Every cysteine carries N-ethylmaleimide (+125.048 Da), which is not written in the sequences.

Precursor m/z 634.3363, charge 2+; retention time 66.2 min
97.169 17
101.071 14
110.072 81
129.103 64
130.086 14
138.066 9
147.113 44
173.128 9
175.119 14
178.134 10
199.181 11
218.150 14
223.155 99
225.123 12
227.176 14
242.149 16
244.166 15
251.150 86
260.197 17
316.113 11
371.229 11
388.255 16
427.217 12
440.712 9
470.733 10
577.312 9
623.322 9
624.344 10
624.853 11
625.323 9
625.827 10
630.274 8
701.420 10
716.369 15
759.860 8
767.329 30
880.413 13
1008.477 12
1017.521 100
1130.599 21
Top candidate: HISNDEAIQLK (0.99)
Backbone bonds with an ion: 7 of 10; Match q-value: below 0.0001; Protein: Short stop, isoform H (shot, A1Z9J3); Position in protein: 6840-6850; Neutral mass: 1266.658 Da; Residues the ladder does not order: S3-D5, E6-A7
Fragment assignments: {"147.113": "y1", "260.197": "y2", "388.255": "y3", "701.420": "y6", "1017.521": "y9", "1130.599": "y10", "251.150": "b2", "767.329": "b7", "880.413": "b8", "440.712": "b8 2+", "1008.477": "b9", "129.103": "y1-H2O", "130.086": "y1-NH3", "371.229": "y3-NH3", "223.155": "a2", "625.827": "prec-NH3 2+", "242.149": "internal-IQ", "316.113": "internal-DEA", "101.071": "Imm-Q", "110.072": "Imm-H"}

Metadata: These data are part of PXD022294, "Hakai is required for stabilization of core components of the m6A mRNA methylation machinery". Organism: Drosophila melanogaster. Experimental condition: strain: S2R+; material: cells; genotype: control knockdown (lacZ dsRNA). Protein digestion was performed with trypsin. Instrument used: Q Exactive Plus. Fragmentation used: HCD.